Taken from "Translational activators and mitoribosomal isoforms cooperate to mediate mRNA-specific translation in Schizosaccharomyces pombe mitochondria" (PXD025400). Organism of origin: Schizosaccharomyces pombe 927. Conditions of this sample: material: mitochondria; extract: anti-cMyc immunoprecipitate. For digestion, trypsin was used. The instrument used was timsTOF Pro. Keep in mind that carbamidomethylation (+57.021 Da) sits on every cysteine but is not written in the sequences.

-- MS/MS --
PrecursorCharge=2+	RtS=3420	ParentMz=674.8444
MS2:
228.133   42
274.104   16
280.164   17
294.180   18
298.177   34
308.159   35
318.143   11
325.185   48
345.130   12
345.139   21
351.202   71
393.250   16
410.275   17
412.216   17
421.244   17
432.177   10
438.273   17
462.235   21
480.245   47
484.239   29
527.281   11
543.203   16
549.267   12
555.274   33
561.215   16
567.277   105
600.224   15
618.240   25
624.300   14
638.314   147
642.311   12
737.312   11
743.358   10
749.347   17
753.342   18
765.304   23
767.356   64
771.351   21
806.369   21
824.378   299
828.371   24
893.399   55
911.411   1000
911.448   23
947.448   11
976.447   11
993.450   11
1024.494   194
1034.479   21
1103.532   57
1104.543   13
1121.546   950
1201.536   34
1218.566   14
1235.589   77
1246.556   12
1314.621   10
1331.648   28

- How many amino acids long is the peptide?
  13 amino acid residues.

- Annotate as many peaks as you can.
  228.13 (b2); 274.10 (SGE internal); 280.16 (PIS-H2O internal); 294.18 (y2); 298.18 (PIS internal); 308.16 (b3-NH3); 325.19 (b3); 345.14 (SGEA internal); 351.20 (y3); 410.28 (a4); 412.22 (NPIS internal); 421.24 (b4-NH3); 438.27 (b4); 462.24 (y4-H2O); 480.25 (y4); 484.24 (PISGE internal); 549.27 (y5-H2O); 555.27 (PISGEA internal); 567.28 (y5); 638.31 (y6); 749.35 (y7-H2O); 767.36 (y7); 806.37 (y8-H2O); 824.38 (y8); 893.40 (y9-H2O); 911.41 (y9); 1024.49 (y10); 1103.53 (y11-H2O); 1104.54 (y11-H2O isotope); 1121.55 (y11); 1218.57 (y12-NH3); 1235.59 (y12)

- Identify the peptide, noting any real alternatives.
  INPISGEASEGFK (0.99)

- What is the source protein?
  Cytochrome c oxidase polypeptide 5, mitochondrial (cox5, O74988), residues 156 to 168.

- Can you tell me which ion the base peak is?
  It is y9 at m/z 911.411: the last 9 residues (SGEASEGFK), charge 1+.

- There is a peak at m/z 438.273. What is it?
  Ion b4 is the peak at m/z 438.273: the first 4 residues (INPI), charge 1+.

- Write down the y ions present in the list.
  y2, y3, y4, y5, y6, y7, y8, y9, y10, y11 and y12.